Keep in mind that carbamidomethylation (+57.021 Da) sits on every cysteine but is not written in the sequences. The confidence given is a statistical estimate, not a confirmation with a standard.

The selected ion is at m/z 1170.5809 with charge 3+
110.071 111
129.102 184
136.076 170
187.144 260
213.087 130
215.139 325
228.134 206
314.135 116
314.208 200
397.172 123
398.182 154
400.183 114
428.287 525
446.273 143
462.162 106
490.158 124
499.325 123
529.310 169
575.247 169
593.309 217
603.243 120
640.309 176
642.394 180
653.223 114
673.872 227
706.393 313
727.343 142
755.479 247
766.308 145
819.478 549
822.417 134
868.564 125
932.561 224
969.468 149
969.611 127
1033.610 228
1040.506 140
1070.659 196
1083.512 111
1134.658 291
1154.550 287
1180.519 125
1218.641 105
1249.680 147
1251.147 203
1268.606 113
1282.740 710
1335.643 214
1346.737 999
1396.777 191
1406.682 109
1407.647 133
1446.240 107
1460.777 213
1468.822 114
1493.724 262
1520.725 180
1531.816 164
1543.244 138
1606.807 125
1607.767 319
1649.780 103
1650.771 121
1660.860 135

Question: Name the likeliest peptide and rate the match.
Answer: LNGDGYYLNPYHIESIEANPDTTILLM(ox)NGKK
Conf.: 99%
Close rivals: none in contention

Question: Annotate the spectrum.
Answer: {"1346.737": "y12+", "1282.740": "y12-CH4SO+", "819.478": "y7+", "215.139": "int(TI)", "706.393": "y6+", "1134.658": "y10+", "187.144": "int(TI-CO)", "755.479": "y7-CH4SO+", "1033.610": "y9+", "673.872": "y12++", "932.561": "y8+", "593.309": "y5+", "1460.777": "y13+", "228.134": "b2+", "1070.659": "y10-CH4SO+", "1396.777": "y13-CH4SO+", "129.102": "y1-H2O+", "642.394": "y6-CH4SO+", "1520.725": "b13+", "640.309": "int(PYHIE)", "136.076": "immonium Y", "529.310": "y5-CH4SO+", "1531.816": "y14+", "398.182": "int(PYH)", "1249.680": "y11+", "766.308": "b7-NH3+", "446.273": "y4+", "727.343": "int(PYHIES)", "1660.860": "y15+", "822.417": "y15-NH3++", "1407.647": "b12+", "213.087": "int(PD)", "969.611": "y9-CH4SO+", "868.564": "y8-CH4SO+", "603.243": "b6-NH3+", "314.135": "int(PDT)", "400.183": "b4+", "110.071": "immonium H"}

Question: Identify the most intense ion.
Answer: m/z 1346.737: y12+, the last 12 residues (PDTTILLMNGKK), charge 1+.

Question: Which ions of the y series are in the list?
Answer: y4, y5, y6, y7, y8, y9, y10, y11, y12, y13, y14 and y15.